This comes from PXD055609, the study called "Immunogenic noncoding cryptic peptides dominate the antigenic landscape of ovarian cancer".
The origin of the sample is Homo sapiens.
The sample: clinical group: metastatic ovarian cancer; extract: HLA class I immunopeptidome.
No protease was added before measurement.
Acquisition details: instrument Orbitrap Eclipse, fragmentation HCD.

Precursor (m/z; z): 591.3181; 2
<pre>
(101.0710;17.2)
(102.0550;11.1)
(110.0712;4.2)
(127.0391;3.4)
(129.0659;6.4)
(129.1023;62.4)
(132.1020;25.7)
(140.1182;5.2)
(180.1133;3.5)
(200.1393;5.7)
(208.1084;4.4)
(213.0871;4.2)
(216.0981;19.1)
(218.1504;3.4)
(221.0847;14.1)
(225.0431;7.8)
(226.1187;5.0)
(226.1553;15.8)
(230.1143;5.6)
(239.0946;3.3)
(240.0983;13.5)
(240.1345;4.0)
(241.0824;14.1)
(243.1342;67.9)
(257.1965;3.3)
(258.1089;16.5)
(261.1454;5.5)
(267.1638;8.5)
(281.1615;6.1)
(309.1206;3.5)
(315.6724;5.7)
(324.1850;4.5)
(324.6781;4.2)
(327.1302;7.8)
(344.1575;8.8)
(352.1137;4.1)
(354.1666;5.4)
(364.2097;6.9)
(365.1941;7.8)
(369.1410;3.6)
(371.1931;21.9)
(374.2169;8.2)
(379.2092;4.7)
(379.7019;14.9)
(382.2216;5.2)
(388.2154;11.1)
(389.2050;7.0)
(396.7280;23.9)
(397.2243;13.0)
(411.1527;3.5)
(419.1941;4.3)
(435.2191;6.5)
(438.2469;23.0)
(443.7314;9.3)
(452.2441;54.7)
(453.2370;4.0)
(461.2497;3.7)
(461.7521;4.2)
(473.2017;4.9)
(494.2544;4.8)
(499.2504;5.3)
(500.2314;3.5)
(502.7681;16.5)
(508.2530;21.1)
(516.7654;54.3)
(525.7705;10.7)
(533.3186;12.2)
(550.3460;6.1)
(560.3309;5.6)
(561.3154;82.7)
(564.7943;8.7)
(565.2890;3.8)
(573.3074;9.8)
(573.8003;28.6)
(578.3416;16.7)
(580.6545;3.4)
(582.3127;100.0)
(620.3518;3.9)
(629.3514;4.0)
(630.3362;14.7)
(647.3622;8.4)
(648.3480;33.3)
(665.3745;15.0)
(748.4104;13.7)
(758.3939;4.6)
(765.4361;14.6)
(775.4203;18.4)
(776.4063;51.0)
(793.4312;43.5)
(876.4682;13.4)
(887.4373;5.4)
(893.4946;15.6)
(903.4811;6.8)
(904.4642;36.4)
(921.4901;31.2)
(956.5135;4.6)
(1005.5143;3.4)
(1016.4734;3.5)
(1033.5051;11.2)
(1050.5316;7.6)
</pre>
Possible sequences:
1) QPRPVSQQEL, probability 0.99
Mods: none
Calculated mass: 1180.6200 Da
Intensity explained: 66%
Cleavages seen: 7 of 9
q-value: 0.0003
Annotation:
101.0710	a1
102.0550	E immonium
132.1020	y1
208.1084	b2-18
216.0981	internal SQ
226.1187	b2
230.1143	internal QE-28
240.0983	internal QE-18
243.1342	y2-18
258.1089	internal QE
261.1454	y2
281.1615	b5-17^2+
324.1850	b6-18^2+
324.6781	b6-17^2+
344.1575	internal SQQ
364.2097	b3-18
365.1941	b3-17
371.1931	y3-18
382.2216	b3
388.2154	b7-18^2+
389.2050	y3
397.2243	b7^2+
452.2441	b8-18^2+
461.2497	b8^2+
461.7521	b8^2+ isotope
473.2017	internal SQQE
499.2504	y4-18
500.2314	y4-17
516.7654	b9-18^2+
525.7705	b9^2+
550.3460	a5
560.3309	b5-18
561.3154	b5-17
578.3416	b5
582.3127	p-18^2+
647.3622	b6-18
648.3480	b6-17
665.3745	b6
765.4361	a7
775.4203	b7-18
776.4063	b7-17
793.4312	b7
893.4946	a8
903.4811	b8-18
904.4642	b8-17
921.4901	b8
956.5135	y8
1033.5051	b9-17
1050.5316	b9